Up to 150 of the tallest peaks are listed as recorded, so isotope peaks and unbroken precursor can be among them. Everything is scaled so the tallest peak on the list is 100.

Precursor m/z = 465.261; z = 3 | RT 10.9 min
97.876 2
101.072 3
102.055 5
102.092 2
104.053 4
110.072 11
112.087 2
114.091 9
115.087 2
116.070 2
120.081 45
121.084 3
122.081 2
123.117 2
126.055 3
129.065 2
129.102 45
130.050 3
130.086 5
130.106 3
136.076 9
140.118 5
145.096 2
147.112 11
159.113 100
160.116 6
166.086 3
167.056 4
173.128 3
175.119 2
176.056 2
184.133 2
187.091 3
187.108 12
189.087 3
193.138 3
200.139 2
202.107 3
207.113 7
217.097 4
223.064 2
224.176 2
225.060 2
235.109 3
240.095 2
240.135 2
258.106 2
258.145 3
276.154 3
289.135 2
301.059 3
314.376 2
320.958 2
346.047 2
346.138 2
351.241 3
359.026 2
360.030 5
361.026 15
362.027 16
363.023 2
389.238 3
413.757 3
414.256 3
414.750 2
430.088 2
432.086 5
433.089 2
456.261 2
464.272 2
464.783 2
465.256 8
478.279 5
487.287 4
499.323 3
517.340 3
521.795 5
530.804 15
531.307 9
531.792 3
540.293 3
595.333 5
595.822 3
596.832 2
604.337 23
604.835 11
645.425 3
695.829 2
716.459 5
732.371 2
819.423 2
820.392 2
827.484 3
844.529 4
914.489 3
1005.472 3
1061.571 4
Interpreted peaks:
147.112,y1
276.154,y2
389.238,y3
517.340,y4
645.425,y5
716.459,y6
844.529,y7
487.287,y8++
530.804,y9++
604.337,y10++
187.108,b2
129.102,y1-H2O
130.086,y1-NH3
258.145,y2-H2O
499.323,y4-H2O
413.757,y7-H2O++
414.256,y7-NH3++
478.279,y8-H2O++
521.795,y9-H2O++
595.333,y10-H2O++
595.822,y10-NH3++
159.113,a2
200.139,int. AK
207.113,int. FS-CO
217.097,int. FS-H2O
235.109,int. FS
258.106,int. EQ
101.072,Imm-Q
102.055,Imm-E
120.081,Imm-F
121.084,Imm-F 13C
130.106,y1-H2O 13C
160.116,a2 13C
531.307,y9++ 13C
604.835,y10++ 13C
Suggested sequence: SVFSEQAKKLEK, firm
Modifications: none
Chemical formula: C62H104N16O20
Theoretical neutral mass: 1392.7613 Da
Intensity explained: 64%
Bonds covered: 10 of 11
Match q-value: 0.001
Organism: Homo sapiens
Neutral mass: 1392.761 Da
Order not shown by the fragments: S1-V2

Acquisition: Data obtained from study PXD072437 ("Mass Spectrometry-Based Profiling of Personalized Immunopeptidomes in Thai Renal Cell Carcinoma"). The sample was sourced from Homo sapiens. Sample conditions: material: kidney tumour tissue; clinical group: renal cell carcinoma; extract: HLA class I immunopeptides (W6/32 immunoprecipitation); fraction: 2. Enzyme: none (no digestion step). Spectra from Q Exactive HF.